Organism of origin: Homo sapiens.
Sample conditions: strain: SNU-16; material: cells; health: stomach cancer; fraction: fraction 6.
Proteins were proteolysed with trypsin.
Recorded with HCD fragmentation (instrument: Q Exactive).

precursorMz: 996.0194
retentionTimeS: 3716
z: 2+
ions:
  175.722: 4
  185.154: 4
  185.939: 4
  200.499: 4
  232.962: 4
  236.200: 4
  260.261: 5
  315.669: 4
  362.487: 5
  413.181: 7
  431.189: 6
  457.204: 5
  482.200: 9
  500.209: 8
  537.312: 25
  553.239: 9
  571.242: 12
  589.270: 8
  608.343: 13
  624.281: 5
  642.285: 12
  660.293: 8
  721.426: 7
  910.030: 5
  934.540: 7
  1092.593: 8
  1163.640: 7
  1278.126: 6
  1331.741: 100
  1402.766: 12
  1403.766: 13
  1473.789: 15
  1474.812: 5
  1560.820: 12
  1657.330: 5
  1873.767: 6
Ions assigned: b6-H2O = 413.181; b6 = 431.189; b7-H2O = 500.209; y5 = 537.312; b8-H2O = 571.242; y6 = 608.343; b9-H2O = 642.285; b9 = 660.293; y7 = 721.426; y10 = 934.540; y12 = 1092.593; y13 = 1163.640; y15 = 1331.741; y16 = 1402.766; y16 13C = 1403.766; y17 = 1473.789; y18 = 1560.820
Suggested sequence: SGASGASAAPAASAAAALAPSATR(+6), 90%
Mods: a heavy SILAC label on R24 | Formula: C75[13C]6H137N27O31 | Calculated mass: 1990.0175 Da | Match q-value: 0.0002 | Source protein: Centromere protein V (CENPV, Q7Z7K6) | Residues: 18-41 | Protein's organism: Homo sapiens